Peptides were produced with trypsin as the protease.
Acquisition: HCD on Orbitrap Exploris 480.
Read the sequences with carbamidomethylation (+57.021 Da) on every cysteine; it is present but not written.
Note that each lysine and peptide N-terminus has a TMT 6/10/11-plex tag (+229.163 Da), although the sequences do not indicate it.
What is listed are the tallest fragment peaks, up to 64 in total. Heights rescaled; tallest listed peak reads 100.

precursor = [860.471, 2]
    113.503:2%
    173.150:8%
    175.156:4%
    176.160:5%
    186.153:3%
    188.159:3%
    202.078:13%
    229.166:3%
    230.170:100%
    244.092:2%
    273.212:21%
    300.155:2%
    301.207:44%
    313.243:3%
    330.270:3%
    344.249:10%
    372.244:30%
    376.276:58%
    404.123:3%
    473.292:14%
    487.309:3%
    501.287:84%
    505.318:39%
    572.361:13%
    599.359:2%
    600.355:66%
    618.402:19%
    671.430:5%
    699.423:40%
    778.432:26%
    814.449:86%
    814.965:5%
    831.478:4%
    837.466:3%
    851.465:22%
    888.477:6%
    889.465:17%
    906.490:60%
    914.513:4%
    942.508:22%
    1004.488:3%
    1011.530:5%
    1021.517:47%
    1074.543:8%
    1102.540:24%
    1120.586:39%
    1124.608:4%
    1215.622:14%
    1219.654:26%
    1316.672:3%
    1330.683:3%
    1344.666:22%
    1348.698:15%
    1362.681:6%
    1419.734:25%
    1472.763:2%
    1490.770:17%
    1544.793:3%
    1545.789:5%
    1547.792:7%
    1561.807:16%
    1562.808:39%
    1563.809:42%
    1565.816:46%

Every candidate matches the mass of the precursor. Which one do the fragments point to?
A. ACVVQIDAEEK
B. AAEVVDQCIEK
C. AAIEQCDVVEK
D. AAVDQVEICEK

B; AAEVVDQCIEK.

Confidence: 99%
Fragment matches: 230.170 is intact tag, 244.092 is internal DQ, 273.212 is a1, 300.155 is internal AEV, 301.207 is b1, 344.249 is a2, 372.244 is b2, 376.276 is y1, 404.123 is internal DQC, 473.292 is a3, 487.309 is y2-H2O, 501.287 is b3, 505.318 is y2, 572.361 is a4, 600.355 is b4, 618.402 is y3, 671.430 is a5, 699.423 is b5, 778.432 is y4, 814.449 is b6, 851.465 is precursor-H2O(2+), 888.477 is y5-H2O, 889.465 is y5-NH3, 906.490 is y5, 914.513 is a7, 942.508 is b7, 1004.488 is y6-NH3, 1021.517 is y6, 1074.543 is a8, 1102.540 is b8, 1120.586 is y7, 1215.622 is b9, 1219.654 is y8, 1316.672 is a10, 1330.683 is y9-H2O, 1344.666 is b10, 1348.698 is y9, 1419.734 is y10